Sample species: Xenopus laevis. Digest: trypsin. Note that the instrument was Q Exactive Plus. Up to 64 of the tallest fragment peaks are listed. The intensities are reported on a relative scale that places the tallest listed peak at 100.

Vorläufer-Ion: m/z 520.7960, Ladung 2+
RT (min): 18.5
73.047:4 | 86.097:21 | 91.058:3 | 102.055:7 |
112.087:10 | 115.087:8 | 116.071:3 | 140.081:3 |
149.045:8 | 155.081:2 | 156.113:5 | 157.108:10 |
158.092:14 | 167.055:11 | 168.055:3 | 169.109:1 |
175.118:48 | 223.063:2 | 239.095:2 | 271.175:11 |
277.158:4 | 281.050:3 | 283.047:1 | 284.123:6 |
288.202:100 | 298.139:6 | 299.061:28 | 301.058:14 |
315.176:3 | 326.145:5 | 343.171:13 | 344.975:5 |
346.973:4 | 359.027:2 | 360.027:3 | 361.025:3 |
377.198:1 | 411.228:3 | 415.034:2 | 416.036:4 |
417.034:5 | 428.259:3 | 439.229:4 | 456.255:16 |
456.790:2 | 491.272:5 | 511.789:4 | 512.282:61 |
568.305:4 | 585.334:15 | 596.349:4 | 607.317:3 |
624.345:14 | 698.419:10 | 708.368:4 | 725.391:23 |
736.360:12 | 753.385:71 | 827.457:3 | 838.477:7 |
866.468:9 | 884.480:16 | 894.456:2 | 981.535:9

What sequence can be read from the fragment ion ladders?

With m/z 520.7960 and charge 2+, the precursor has a neutral mass of 1039.577 Da.

Start at 19.018 (water plus a proton) and follow the y series from the C-terminus:
y1 175.118: +156.100 = R
y2 288.202: +113.084 = L/I
y 585.334: +297.132 = a gap, left open
y 698.419: +113.085 = L/I
y 827.457: +129.038 = E
y 884.480: +57.023 = G
Interval from the last y ion to the full peptide (MH+): 156.10 = R

From a start of one proton (1.007), the b ions read from the N-terminal end:
b 343.171: +342.164 = perhaps R + W (order unknown)
b 456.255: +113.084 = L/I
b 624.345: +168.090 = perhaps A + P (order unknown)
b 753.385: +129.040 = E
b 866.468: +113.083 = L/I
The gap from the last b ion to the whole peptide (MH+, less water) is 156.11, which corresponds to R

These steps get as far as RGEL(168.090 Da)ELR, leaving the gaps open. Mass does not tell L from I, so L stands for either.

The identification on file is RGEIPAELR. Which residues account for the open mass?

Gap 168.090 -> PA (168.090)
The peptide's calculated mass is 1039.577 Da.

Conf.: 0.99
Peak annotations:
  86.097 Imm-L/I
  102.055 Imm-E
  112.087 Imm-R-NH3
  157.108 y1-H2O
  158.092 y1-NH3
  175.118 y1
  271.175 y2-NH3
  277.158 b5^2
  288.202 y2
  298.139 int PAE
  315.176 a3
  326.145 b3-NH3
  343.171 b3
  377.198 b7^2
  428.259 a4
  439.229 b4-NH3
  456.255 b4
  511.789 precursor-H2O^2
  512.282 precursor-NH3^2
  568.305 y5-NH3
  585.334 y5
  596.349 a6
  607.317 b6-NH3
  624.345 b6
  698.419 y6
  725.391 a7
  736.360 b7-NH3
  753.385 b7
  827.457 y7
  838.477 a8
  866.468 b8
  884.480 y8